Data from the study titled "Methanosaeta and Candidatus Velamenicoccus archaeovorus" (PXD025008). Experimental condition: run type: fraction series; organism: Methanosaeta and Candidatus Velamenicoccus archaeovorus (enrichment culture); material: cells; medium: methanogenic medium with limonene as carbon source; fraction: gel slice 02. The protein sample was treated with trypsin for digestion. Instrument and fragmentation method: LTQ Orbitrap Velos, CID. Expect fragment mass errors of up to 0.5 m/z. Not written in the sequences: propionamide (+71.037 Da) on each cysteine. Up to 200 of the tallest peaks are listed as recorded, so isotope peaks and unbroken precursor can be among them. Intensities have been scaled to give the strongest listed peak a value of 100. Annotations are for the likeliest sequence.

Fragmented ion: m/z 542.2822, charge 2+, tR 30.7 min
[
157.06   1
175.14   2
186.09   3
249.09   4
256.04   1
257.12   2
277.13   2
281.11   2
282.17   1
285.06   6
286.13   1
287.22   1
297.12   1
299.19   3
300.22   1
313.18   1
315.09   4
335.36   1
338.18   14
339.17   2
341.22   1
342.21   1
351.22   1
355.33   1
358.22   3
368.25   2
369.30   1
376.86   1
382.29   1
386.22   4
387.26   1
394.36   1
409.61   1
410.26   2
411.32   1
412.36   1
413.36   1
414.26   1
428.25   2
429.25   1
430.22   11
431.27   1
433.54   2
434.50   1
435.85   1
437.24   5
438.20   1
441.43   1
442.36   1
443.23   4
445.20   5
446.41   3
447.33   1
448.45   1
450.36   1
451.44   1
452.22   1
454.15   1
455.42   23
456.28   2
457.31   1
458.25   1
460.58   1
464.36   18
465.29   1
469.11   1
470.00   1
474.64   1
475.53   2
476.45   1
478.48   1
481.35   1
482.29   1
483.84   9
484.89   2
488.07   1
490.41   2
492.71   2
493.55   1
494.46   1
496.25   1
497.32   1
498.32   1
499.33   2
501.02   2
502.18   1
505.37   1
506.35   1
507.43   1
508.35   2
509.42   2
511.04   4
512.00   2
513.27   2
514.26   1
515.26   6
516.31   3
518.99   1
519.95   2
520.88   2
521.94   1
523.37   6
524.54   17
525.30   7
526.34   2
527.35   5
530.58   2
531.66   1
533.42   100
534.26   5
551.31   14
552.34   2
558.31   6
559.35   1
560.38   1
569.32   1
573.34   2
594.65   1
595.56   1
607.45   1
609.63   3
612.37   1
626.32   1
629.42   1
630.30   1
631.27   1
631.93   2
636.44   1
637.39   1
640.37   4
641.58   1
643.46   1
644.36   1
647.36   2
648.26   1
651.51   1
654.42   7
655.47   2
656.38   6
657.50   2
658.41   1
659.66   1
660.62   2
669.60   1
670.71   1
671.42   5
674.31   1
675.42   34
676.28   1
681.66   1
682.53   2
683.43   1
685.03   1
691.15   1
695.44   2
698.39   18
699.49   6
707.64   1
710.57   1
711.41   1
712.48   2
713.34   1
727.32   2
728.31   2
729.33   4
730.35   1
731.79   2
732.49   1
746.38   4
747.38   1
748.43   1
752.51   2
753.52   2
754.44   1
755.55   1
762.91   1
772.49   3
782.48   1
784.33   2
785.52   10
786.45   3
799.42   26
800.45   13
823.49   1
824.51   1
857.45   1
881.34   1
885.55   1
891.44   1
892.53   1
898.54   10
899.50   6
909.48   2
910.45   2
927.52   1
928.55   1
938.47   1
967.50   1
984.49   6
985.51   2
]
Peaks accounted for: 338.18 y2; 358.22 a4; 368.25 b4-H2O; 369.30 b4-H2O M+1; 386.22 b4; 387.26 b4 M+1; 437.24 y3; 438.20 y3 M+1; 455.42 y7-H2O^2; 464.36 y7^2; 483.84 y8-H2O^2; 492.71 y8^2; 515.26 b5-H2O; 533.42 p-H2O^2; 551.31 y4; 552.34 y4 M+1; 698.39 y5; 699.49 y5 M+1; 729.33 b7-NH3; 730.35 b7-NH3 M+1; 746.38 b7; 747.38 b7 M+1; 799.42 y6; 800.45 y6 M+1; 984.49 y8; 985.51 y8 M+1
Best candidate: VGQTFNVYR (99%)
Modifications: none
Formula: C49H74N14O14
Precursor error: -1.0 ppm
Intensity explained: 44%
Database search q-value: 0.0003
Order not shown by the fragments: Y8-R9